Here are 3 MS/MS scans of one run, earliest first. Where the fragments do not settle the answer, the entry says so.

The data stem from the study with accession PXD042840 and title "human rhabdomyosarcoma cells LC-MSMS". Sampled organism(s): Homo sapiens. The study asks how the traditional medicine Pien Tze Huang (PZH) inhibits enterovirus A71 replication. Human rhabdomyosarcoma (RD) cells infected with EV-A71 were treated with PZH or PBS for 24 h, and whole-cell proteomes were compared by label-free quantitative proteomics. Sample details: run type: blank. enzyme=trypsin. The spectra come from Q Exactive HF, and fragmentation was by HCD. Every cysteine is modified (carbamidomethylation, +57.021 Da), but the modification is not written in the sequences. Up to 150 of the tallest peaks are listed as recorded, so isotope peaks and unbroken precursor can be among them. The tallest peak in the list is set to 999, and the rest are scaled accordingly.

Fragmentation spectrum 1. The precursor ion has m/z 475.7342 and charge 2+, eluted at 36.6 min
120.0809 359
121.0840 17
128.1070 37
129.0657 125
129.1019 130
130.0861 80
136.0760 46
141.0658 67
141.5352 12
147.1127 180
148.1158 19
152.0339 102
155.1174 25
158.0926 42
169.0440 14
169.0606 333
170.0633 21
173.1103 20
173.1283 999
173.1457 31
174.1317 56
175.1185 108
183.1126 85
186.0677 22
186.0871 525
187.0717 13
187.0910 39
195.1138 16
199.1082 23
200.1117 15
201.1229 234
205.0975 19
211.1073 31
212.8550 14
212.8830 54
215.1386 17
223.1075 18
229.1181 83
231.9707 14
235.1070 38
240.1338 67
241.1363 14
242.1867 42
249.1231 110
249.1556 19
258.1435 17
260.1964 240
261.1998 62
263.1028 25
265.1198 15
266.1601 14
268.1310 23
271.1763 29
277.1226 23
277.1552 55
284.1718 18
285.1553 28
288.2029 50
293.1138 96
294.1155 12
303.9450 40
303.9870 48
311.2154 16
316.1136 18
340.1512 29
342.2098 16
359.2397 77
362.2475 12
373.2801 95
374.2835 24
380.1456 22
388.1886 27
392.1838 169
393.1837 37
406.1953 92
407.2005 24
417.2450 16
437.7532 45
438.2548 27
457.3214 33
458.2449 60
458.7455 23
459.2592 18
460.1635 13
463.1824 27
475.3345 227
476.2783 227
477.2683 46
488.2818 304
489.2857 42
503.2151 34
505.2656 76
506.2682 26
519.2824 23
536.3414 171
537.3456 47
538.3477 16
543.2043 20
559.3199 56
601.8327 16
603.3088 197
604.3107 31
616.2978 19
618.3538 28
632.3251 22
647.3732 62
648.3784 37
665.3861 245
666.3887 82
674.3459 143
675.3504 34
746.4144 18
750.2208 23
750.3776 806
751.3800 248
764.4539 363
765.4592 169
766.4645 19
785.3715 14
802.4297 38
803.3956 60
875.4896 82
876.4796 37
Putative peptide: FEDAAEIR
Reliability: 98%
Other possibilities: none
Intensity explained: 14%
Bond coverage: 7 of 7
Identified fragments:
mz,ion
120.0809,immonium F
121.0840,immonium F 13C
158.0926,y1-17
175.1185,y1
249.1231,a2
271.1763,y2-17
288.2029,y2
417.2450,y3
463.1824,b4
488.2818,y4
489.2857,y4 13C
559.3199,y5
674.3459,y6
675.3504,y6 13C
785.3715,y7-18
803.3956,y7

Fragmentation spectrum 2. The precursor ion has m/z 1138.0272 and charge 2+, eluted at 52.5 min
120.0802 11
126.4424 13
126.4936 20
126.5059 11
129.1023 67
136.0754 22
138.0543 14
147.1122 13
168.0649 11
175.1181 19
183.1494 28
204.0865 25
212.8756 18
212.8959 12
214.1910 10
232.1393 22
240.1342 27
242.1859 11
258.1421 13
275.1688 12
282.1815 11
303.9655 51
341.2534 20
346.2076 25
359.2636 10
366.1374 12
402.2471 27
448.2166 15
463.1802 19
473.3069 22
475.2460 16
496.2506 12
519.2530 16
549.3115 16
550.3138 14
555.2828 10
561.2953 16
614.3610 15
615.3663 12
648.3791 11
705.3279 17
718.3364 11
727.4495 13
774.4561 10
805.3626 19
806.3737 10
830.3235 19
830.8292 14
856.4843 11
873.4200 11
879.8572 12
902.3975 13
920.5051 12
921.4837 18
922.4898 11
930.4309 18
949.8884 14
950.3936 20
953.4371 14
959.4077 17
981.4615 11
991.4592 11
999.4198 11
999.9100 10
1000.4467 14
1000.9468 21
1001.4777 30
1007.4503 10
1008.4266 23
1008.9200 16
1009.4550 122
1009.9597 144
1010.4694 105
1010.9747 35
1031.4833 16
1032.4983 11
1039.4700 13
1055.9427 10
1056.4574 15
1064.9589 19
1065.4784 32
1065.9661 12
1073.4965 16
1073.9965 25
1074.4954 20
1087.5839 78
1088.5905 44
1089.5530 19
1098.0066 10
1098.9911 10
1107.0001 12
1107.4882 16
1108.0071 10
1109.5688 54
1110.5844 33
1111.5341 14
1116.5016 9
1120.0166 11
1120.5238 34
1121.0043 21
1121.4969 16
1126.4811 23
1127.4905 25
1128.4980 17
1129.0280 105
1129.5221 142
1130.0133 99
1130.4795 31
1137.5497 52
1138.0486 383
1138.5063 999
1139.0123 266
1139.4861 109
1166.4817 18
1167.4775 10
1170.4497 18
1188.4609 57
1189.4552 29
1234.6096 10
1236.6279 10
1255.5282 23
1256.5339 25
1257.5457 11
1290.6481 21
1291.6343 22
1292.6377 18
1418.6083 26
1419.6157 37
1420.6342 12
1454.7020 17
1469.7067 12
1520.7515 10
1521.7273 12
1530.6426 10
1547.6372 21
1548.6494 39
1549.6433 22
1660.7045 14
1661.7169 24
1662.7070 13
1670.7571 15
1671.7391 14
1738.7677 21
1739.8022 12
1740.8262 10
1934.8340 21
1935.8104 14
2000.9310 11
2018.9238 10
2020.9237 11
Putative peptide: EKPSYDTETDPSEGLMNVLK, carrying a sodium ion in place of a proton (+21.982 Da) at an undetermined site
Reliability: 40%
Other possibilities: none
Identified fragments:
mz,ion
129.1023,y1-18
136.0754,immonium Y
147.1122,y1
240.1342,b2-18
242.1859,y2-18
258.1421,b2
341.2534,y3-18
359.2636,y3
463.1802,int PSYD
473.3069,y4
774.4561,y7
949.8884,b17-18^2
950.3936,b8
999.4198,b18-18^2
1000.4467,y18-18^2
1000.9468,y18-17^2
1008.4266,b18^2
1008.9200,b18^2 13C
1009.4550,y18^2
1009.9597,y18^2 13C
1010.4694,y18^2 13C2
1010.9747,y18^2 13C3
1055.9427,b19-18^2
1056.4574,b19-17^2
1064.9589,b19^2
1073.4965,y19^2
1073.9965,y19^2 13C
1074.4954,y19^2 13C2
1087.5839,y10
1088.5905,y10 13C
1129.0280,precursor-18^2
1129.5221,precursor-18^2 13C
1170.4497,b10-18
1188.4609,b10
1189.4552,b10 13C
1454.7020,y13
1670.7571,y15

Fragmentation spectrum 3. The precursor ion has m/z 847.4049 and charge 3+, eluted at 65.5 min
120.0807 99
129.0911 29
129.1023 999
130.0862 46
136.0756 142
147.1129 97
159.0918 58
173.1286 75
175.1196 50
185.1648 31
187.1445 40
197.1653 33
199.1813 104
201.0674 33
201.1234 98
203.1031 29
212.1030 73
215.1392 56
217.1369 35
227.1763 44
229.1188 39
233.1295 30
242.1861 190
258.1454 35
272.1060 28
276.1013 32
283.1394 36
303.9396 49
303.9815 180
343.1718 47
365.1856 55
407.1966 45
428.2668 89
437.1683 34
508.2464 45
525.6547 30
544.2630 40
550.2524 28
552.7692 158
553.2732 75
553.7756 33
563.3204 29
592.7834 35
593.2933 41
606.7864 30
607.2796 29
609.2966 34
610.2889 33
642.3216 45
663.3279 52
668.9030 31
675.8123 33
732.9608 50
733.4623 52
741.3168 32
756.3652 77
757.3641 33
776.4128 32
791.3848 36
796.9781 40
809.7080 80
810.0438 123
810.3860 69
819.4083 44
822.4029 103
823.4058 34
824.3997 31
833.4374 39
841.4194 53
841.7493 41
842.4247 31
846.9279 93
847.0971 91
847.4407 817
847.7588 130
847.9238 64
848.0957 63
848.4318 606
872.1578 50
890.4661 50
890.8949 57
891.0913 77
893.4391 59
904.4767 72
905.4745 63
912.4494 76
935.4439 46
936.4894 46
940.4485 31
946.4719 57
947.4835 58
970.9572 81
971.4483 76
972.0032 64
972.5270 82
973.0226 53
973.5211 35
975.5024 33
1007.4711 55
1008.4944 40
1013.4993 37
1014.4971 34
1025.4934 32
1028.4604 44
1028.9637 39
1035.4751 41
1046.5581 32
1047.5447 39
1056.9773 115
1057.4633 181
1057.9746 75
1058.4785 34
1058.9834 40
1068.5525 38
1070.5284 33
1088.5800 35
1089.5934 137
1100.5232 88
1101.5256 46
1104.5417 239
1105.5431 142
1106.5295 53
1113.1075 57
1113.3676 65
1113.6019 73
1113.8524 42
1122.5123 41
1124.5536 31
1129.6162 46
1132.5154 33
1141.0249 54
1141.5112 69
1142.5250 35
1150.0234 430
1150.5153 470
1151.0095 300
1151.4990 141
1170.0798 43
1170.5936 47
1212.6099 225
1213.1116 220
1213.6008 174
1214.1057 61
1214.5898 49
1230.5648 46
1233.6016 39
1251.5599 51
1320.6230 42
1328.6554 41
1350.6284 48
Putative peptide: IKWGDAGAEYVVESTGVFTTMEK and a sodium ion in place of a proton (+21.982 Da), position not fixed by the fragments
Reliability: 90%
Other possibilities: none
Identified fragments:
mz,ion
120.0807,immonium F
129.1023,y1-18
130.0862,y1-17
136.0756,immonium Y
147.1129,y1
159.0918,immonium W
242.1861,b2
258.1454,y2-18
407.1966,y3
428.2668,b3
508.2464,y4
609.2966,y5
675.8123,y12^2
756.3652,y6
757.3641,y6 13C
809.7080,y22^3
810.0438,y22^3 13C
841.4194,precursor-18^3
841.7493,precursor-18^3 13C
912.4494,y8
935.4439,y17^2
970.9572,y18^2
1008.4944,b19-17^2
1013.4993,y9
1014.4971,y9 13C
1028.4604,y19^2
1028.9637,y19^2 13C
1056.9773,y20^2
1100.5232,y10
1101.5256,y10 13C
1141.0249,y21-18^2
1141.5112,y21-17^2
1150.0234,y21^2
1150.5153,y21^2 13C
1151.0095,y21^2 13C2
1251.5599,y11
1350.6284,y12